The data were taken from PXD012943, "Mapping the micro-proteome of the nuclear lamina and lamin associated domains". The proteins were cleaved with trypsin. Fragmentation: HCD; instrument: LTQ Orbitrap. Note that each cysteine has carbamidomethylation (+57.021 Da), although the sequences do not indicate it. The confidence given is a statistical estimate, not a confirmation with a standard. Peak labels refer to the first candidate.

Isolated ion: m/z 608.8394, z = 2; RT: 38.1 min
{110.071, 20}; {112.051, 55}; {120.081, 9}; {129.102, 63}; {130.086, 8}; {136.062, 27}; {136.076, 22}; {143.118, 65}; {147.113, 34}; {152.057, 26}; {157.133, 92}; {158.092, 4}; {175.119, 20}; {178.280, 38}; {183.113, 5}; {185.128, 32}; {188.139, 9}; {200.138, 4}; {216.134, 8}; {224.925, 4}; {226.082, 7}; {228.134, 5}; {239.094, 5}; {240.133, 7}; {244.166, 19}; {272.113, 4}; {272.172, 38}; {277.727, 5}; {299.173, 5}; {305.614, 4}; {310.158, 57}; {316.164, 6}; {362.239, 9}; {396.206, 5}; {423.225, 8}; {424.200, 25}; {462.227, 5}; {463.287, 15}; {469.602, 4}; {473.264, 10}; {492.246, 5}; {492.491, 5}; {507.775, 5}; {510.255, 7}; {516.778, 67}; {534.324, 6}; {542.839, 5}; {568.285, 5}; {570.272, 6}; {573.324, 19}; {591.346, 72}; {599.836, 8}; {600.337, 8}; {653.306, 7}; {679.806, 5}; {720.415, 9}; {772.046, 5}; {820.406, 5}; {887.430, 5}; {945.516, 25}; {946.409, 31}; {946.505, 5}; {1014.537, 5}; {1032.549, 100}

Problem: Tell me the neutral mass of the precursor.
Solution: Result 1215.664 Da; calc: (m/z − 1.00728) × 2.

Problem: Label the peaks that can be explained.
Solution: 147.113 is y(1) +K, 362.239 is y(3) +SK, 463.287 is y(4) +T, 534.324 is y(5) +A, 591.346 is y(6) +G, 945.516 is y(7) +K(+226.08), 473.264 is y(7)²⁺, 1032.549 is y(8) +S, 516.778 is y(8)²⁺, 573.324 is y(9)²⁺ +I, 185.128 is b(2) +AI, 129.102 is y(1)-H2O, 130.086 is y(1)-NH3, 1014.537 is y(8)-H2O, 507.775 is y(8)-H2O²⁺, 157.133 is a(2), 244.166 is a(3), 599.836 is p-H2O²⁺, 188.139 is SK-CO internal, 216.134 is SK internal, 570.272 is SK(+226.08)GA internal, 600.337 is p-H2O²⁺ M+1

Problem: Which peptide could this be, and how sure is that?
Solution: AISK(+226.08)GATSKK (highly likely, 90%)

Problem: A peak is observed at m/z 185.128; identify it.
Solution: The peak at m/z 185.128 is b(2): the first 2 residues (AI), charge 1+.